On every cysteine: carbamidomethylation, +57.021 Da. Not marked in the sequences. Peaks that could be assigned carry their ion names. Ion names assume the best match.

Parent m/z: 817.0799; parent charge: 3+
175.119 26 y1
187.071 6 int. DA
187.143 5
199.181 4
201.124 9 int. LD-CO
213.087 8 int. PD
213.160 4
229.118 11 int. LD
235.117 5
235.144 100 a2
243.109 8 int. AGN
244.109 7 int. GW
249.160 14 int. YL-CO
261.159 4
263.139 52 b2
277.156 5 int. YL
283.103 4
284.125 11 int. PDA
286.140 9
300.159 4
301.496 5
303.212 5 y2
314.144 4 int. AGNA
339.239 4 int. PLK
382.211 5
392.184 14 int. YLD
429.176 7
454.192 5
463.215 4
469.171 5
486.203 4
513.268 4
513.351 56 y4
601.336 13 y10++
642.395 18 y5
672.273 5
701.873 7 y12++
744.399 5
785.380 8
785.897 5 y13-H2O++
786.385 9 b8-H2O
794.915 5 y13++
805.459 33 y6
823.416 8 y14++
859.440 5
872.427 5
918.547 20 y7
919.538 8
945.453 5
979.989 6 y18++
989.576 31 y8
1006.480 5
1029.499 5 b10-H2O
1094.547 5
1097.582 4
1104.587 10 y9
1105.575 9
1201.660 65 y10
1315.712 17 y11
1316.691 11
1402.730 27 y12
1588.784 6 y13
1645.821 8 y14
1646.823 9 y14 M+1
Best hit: VYLDAGNAGWSNPDALYEPLKR
Estimated probability: 99%
Modified residues: none; Chemical formula: C111H165N29O34; Theoretical neutral mass: 2448.2074 Da; Intensity explained: 80%; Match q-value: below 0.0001; Observed mass: 2448.218 Da

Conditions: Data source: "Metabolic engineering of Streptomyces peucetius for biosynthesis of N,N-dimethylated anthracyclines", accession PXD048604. Taxonomy: Streptomyces peucetius subsp. caesius. Protease used: trypsin. Instrument: Q Exactive HF, HCD.